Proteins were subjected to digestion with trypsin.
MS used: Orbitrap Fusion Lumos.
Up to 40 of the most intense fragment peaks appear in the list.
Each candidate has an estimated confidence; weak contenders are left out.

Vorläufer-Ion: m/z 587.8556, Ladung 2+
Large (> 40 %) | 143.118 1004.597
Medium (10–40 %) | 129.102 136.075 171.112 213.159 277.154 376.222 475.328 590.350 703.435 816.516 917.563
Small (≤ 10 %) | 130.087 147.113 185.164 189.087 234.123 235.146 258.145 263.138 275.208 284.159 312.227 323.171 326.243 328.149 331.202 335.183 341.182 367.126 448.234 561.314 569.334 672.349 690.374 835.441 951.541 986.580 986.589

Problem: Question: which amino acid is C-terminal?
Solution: K, lysine.

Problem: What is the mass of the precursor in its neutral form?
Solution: A neutral mass of 1173.697 Da follows from (m/z − 1.00728) × 2.

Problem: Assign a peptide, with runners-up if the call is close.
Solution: AVSTLIDSLKK (99%)

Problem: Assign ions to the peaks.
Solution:
m/z 147.11: y1
m/z 275.21: y2
m/z 475.33: y4
m/z 590.35: y5
m/z 703.44: y6
m/z 816.52: y7
m/z 917.56: y8
m/z 1004.60: y9
m/z 171.11: b2
m/z 258.15: b3
m/z 129.10: y1-H2O
m/z 130.09: y1-NH3
m/z 986.59: y9-H2O
m/z 341.18: b4-H2O
m/z 143.12: a2
m/z 189.09: internal ST

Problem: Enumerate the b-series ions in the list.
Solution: b2 and b3.

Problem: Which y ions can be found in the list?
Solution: y1, y2, y4, y5, y6, y7, y8 and y9.

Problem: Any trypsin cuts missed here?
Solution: Missed cleavages: 1; C-terminal to K10.